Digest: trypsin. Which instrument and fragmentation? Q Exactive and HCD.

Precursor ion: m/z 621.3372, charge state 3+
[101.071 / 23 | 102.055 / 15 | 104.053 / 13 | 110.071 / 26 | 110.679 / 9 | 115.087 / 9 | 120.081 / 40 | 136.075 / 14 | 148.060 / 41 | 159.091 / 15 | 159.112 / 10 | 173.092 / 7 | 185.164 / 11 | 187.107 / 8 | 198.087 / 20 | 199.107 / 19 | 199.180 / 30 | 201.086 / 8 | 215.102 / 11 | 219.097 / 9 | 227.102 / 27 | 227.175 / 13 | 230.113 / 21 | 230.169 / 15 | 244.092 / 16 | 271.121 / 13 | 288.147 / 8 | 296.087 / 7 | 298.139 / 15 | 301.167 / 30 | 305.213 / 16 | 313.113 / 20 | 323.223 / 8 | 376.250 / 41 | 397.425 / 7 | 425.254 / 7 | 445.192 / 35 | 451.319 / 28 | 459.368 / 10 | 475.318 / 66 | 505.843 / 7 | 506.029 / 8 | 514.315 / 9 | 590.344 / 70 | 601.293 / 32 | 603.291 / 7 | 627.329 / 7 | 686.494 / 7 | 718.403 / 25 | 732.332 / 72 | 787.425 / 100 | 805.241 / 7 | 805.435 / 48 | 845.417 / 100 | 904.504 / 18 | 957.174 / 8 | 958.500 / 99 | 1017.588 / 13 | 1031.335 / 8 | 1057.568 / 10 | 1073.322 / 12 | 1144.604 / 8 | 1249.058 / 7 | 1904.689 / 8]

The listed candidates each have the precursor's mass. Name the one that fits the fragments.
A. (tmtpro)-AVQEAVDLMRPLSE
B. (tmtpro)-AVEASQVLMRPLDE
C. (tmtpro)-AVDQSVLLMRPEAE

Answer: C
Matched fragment ions of the b and y series: 4 for A, 3 for B and 16 for C.

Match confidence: 0.99
Fragment annotation: imm. Q 101.071, imm. E 102.055, imm. M 104.053, y1 148.060, int SV-28 159.112, int SV 187.107, int PE-28 199.107, int LL-28 199.180, y2-18 201.086, int VD 215.102, y2 219.097, int PE 227.102, int LL 227.175, int DQ 244.092, int MR 288.147, int PEA 298.139, tag ion 305.213, b1 376.250, y4 445.192, b2 475.318, int LLMR 514.315, b3 590.344, y5 601.293, b4 718.403, y6 732.332, b5-18 787.425, b5 805.435, y7 845.417, b6 904.504, y8 958.500, b7 1017.588, y9 1057.568, y10 1144.604